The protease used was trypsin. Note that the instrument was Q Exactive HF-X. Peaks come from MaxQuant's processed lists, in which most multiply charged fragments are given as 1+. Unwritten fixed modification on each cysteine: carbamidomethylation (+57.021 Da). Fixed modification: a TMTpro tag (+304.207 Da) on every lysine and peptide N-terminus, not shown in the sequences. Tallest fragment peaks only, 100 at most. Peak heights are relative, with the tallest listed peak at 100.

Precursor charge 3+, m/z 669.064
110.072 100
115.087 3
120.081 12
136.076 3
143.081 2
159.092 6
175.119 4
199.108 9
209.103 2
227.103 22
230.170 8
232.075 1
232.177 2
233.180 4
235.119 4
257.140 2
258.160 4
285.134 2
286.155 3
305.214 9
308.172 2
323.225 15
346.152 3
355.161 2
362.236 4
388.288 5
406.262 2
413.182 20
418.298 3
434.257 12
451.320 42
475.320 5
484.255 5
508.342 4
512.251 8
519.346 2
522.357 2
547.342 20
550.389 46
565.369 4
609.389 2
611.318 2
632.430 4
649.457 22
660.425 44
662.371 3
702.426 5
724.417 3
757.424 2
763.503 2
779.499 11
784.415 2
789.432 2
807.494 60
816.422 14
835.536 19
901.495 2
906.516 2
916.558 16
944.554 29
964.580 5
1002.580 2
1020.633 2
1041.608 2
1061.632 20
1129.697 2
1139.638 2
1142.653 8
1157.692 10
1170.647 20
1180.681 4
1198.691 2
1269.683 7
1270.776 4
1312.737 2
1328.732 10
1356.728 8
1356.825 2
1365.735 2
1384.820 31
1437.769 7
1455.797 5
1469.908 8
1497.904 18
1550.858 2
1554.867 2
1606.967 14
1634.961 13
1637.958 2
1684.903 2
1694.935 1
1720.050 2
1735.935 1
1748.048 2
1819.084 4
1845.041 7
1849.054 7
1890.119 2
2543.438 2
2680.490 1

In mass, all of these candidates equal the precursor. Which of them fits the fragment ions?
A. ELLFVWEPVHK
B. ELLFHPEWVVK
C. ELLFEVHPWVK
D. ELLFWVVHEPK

B. Matched b and y ions per candidate: 7 for A, 17 for B, 9 for C and 7 for D.

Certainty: very strong
Peak labels:
110.072 → H immonium
807.494 → b4
550.389 → y2
660.425 → b3
451.320 → y1
944.554 → b5
227.103 → internal PE
649.457 → y3
1170.647 → b7
1061.632 → y6
413.182 → internal PEW
547.342 → b2
835.536 → y4
916.558 → a5
120.081 → F immonium
434.257 → b1
779.499 → a4
1328.732 → y8-NH3
199.108 → internal PE-CO
305.214 → whole tag
512.251 → internal PEWV
1142.653 → a7
1356.728 → b8
159.092 → W immonium
1455.797 → b9
964.580 → y5
258.160 → internal WV-CO
235.119 → internal HP
1180.681 → y7-H2O
632.430 → a3
286.155 → internal WV
257.140 → internal FH-CO
1198.691 → y7
611.318 → internal PEWVV
406.262 → a1
1041.608 → b6
519.346 → a2
285.134 → internal FH
1554.867 → b10